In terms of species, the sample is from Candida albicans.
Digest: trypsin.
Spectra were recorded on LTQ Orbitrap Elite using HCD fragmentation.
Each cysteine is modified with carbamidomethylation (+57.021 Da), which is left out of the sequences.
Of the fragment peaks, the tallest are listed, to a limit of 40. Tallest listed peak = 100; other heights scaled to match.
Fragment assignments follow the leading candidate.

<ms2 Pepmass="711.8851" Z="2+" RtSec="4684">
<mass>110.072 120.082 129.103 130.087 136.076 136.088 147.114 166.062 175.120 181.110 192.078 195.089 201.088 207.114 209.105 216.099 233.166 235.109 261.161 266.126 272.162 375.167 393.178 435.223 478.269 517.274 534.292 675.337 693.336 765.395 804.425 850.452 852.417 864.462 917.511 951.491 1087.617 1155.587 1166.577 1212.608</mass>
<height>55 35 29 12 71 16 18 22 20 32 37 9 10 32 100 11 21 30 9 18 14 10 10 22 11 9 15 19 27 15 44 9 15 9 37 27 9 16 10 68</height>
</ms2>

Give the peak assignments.
* 129.103 = y1-H2O
* 130.087 = y1-NH3
* 136.076 = immonium Y
* 147.114 = y1
* 207.114 = a2
* 235.109 = b2
* 272.162 = internal TGI
* 375.167 = b4-H2O
* 393.178 = b4
* 435.223 = y4
* 534.292 = y5
* 804.425 = y8
* 917.511 = y9
* 1087.617 = y11

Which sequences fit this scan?
YATGIIGNVVNSSK (very high)